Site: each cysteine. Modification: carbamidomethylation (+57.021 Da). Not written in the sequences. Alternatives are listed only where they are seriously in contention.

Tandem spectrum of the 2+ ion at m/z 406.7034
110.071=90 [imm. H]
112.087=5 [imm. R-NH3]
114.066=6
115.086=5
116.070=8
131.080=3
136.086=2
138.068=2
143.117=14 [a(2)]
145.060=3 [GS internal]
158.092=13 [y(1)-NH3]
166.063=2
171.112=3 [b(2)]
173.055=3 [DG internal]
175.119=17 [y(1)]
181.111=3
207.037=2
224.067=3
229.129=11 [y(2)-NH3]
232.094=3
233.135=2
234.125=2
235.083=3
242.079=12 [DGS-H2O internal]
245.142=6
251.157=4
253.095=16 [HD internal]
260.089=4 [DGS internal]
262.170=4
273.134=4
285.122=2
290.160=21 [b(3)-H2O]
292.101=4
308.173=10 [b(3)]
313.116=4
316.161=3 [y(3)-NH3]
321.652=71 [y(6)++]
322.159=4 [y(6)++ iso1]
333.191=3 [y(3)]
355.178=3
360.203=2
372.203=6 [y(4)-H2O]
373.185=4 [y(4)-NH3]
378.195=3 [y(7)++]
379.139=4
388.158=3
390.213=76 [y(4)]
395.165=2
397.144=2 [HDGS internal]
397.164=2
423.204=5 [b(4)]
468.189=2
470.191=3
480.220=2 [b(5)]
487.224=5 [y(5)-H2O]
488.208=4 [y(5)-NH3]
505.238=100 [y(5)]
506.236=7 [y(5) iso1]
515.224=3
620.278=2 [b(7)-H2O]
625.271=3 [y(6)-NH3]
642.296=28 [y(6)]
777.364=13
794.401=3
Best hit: GLHDGSAR
Posterior probability: 99%
Modified residues: none
Chemical formula: C32H53N13O12
Error: -1.7 ppm
Explained intensity: 83%
Cleavages seen: 6 of 7
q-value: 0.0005
Observed mass: 811.392 Da
Order not shown by the fragments: S6-A7

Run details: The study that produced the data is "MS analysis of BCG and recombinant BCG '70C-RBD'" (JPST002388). The study checks expression of a recombinant fusion protein (MPB70 C-terminal region with the SARS-CoV-2 spike receptor-binding domain) in Mycobacterium bovis BCG. Culture filtrate and cell lysate of parental BCG and recombinant BCG 70C-RBD were separated by SDS-PAGE, and bands near 40 and 60 kDa were analysed by LC-MS/MS. Recorded for this sample: organism: Mycobacterium bovis BCG; medium: Sauton medium; extract: SDS-PAGE gel band, in-gel trypsin digest. The digest was prepared with trypsin. The instrument was TripleTOF 5600.